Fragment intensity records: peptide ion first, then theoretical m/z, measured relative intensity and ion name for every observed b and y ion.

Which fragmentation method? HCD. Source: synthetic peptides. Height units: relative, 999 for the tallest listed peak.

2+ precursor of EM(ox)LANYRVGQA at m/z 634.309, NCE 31
277.09:686 <b2> / 390.17:252 <b3> / 461.21:101 <b4> / 496.27:20 <y9++> / 569.79:30 <y10++> / 807.41:969 <y7>
878.45:969 <y8> / 991.53:999 <y9>

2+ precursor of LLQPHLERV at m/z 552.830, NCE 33
227.18:130 <b2> / 274.19:40 <y2> / 327.19:140 <y5++> / 355.23:50 <b3> / 375.72:180 <y6++> / 403.23:50 <y3>
439.75:20 <y7++> / 496.29:30 <y8++> / 516.31:90 <y4> / 653.37:120 <y5> / 750.43:999 <y6> / 878.48:170 <y7>
991.57:20 <y8>

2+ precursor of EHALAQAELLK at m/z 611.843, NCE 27
147.11:150 <y1> / 260.20:129 <y2> / 267.11:763 <b2> / 338.15:462 <b3> / 373.28:86 <y3> / 425.71:43 <b8++>
451.23:140 <b4> / 482.25:21 <b9++> / 502.32:54 <y4> / 522.27:86 <b5> / 547.32:322 <y10++> / 573.36:129 <y5>
650.33:32 <b6> / 701.42:215 <y6> / 721.36:43 <b7> / 772.46:612 <y7> / 850.41:107 <b8> / 885.54:526 <y8>
956.58:999 <y9> / 963.49:107 <b9> / 1076.57:54 <b10>

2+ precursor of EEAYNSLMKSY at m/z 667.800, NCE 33
182.08:480 <y1> / 259.09:769 <b2> / 269.11:470 <y2> / 330.13:350 <b3> / 397.21:999 <y3> / 493.19:30 <b4>
528.25:509 <y4> / 607.24:20 <b5> / 641.33:180 <y5> / 694.27:30 <b6> / 728.36:320 <y6> / 807.35:70 <b7>
842.41:420 <y7> / 1005.47:200 <y8> / 1076.51:230 <y9> / 1153.52:20 <b10> / 1205.55:20 <y10>

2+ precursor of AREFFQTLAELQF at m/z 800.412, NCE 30
166.09:60 <y1> / 228.15:10 <b2> / 294.14:270 <y2> / 357.19:30 <b3> / 390.20:70 <b6++> / 407.23:60 <y3>
440.72:140 <b7++> / 497.26:130 <b8++> / 504.26:50 <b4> / 532.78:220 <b9++> / 597.30:110 <b10++> / 607.31:20 <y5>
651.32:80 <b5> / 653.84:20 <b11++> / 779.38:190 <b6> / 880.43:260 <b7> / 949.50:40 <y8> / 993.52:310 <b8>
1064.55:350 <b9> / 1193.59:999 <b10> / 1306.68:370 <b11> / 1434.74:20 <b12>

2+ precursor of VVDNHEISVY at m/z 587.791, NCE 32
182.08:999 <y1> / 199.14:150 <b2> / 281.15:140 <y2> / 347.66:40 <b6++> / 404.20:20 <b7++> / 428.21:10 <b4>
447.72:30 <b8++> / 565.27:240 <b5> / 694.32:709 <b6> / 807.40:420 <b7> / 894.43:549 <b8> / 993.50:70 <b9>
1075.51:20 <y9>